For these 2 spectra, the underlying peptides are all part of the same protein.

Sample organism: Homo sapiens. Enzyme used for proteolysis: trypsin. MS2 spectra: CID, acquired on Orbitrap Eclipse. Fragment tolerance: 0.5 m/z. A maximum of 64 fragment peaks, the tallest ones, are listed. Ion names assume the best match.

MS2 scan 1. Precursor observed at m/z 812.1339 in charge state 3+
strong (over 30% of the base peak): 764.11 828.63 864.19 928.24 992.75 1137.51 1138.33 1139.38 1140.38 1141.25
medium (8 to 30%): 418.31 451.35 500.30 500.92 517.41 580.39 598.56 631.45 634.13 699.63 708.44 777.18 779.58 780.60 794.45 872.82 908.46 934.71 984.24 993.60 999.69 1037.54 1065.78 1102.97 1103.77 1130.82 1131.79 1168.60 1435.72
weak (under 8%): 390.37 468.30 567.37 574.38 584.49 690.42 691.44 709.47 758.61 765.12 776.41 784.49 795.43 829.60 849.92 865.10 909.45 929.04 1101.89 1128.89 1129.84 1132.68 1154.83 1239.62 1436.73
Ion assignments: 828.63 = b9++, 764.11 = b8++, 864.19 = b10++, 992.75 = b12++, 928.24 = b11++, 634.13 = b6++, 779.58 = y4, 699.63 = b7++, 580.39 = y2, 598.56 = b5++, 934.71 = y11++, 451.35 = y1, 708.44 = y3, 500.30 = b3++, 984.24 = y12++, 908.46 = y5, 1435.72 = y10, 780.60 = y4 isotope, 1037.54 = y6, 1168.60 = y7, 999.69 = b3, 1436.73 = y10 isotope, 468.30 = b1, 1239.62 = y8, 691.44 = y3-NH3, 567.37 = b2, 390.37 = y4++, 909.45 = y5 isotope
Ranked matches: {"(tmtpro)-YVK(tmtpro)PVAMEEAQEK(tmtpro)": 0.99}

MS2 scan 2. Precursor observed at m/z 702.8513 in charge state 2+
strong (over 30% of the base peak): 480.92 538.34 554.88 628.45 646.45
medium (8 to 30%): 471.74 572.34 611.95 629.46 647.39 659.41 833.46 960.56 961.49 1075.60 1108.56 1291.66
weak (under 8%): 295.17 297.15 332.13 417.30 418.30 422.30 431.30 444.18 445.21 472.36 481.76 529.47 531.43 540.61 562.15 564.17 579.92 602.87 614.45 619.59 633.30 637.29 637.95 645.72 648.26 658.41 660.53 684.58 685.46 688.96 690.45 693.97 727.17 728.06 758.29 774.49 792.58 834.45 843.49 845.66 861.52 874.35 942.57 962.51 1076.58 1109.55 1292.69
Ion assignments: 1108.56 = b7, 961.49 = b6, 833.46 = b5, 572.34 = y4, 647.39 = b4, 297.15 = y2, 758.29 = y5, 1109.55 = b7 isotope, 444.18 = y3, 962.51 = b6 isotope, 693.97 = p-H2O++, 834.45 = b5 isotope, 648.26 = b4 isotope
Ranked matches: {"(tmtpro)-AEAAWQFFM": 0.98}

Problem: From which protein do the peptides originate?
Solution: S-arrestin (SAG, P10523).

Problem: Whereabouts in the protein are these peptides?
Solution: AEAAWQFFM (194-202), YVKPVAMEEAQEK (259-271).

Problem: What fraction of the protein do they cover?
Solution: 22 of 405 amino acid residues (5%).